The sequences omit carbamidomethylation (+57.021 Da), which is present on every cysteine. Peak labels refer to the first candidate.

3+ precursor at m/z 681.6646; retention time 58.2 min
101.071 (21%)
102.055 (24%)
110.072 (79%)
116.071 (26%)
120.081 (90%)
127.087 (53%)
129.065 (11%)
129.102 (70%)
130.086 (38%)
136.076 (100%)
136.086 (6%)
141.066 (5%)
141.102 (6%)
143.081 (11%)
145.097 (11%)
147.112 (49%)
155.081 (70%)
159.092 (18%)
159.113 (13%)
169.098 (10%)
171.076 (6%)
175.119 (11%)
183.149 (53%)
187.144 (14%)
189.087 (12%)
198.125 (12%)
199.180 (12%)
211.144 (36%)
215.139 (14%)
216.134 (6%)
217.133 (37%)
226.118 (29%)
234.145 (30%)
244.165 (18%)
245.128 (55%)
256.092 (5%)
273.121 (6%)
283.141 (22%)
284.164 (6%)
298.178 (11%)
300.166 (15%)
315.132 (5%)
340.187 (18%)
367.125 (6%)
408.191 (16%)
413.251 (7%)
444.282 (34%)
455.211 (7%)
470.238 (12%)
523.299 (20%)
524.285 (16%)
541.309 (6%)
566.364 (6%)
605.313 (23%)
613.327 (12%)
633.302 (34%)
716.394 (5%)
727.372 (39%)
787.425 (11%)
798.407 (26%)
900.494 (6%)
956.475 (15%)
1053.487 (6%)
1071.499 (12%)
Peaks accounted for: {"147.11": "y1", "300.17": "y2", "413.25": "y3", "541.31": "y4", "727.37": "y6", "798.41": "y7", "956.48": "y9", "1071.50": "y10", "155.08": "b2", "226.12": "b3", "470.24": "b5", "633.30": "b6", "129.10": "y1-H2O", "130.09": "y1-NH3", "283.14": "y2-NH3", "523.30": "y4-H2O", "524.29": "y4-NH3", "1053.49": "y10-H2O", "127.09": "a2", "198.13": "a3", "129.07": "AG internal", "141.10": "PA-CO internal", "169.10": "PA internal", "183.15": "PL-CO internal", "211.14": "PL internal", "217.13": "PF-CO internal", "245.13": "PF internal", "340.19": "PLE internal", "408.19": "PFY internal", "455.21": "PLED internal", "101.07": "Imm-Q", "102.06": "Imm-E", "110.07": "Imm-H", "120.08": "Imm-F", "136.08": "Imm-Y"}
Peptide: GPAPFYPLEDGTAGEQLH(ox)K
Conf.: 90%
Competing matches: none
Modifications: oxidation on H18
Elemental formula: C92H135N23O30
Monoisotopic mass: 2041.9745 Da
Share of listed intensity explained: 76%
Backbone bonds with an ion: 12 of 18
Order not shown by the fragments: G1-P2, P4-F5, P7-E9, G11-T12, G14-E15

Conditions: The peptides result from digestion with trypsin. The instrument was Q Exactive, and the fragmentation method was HCD.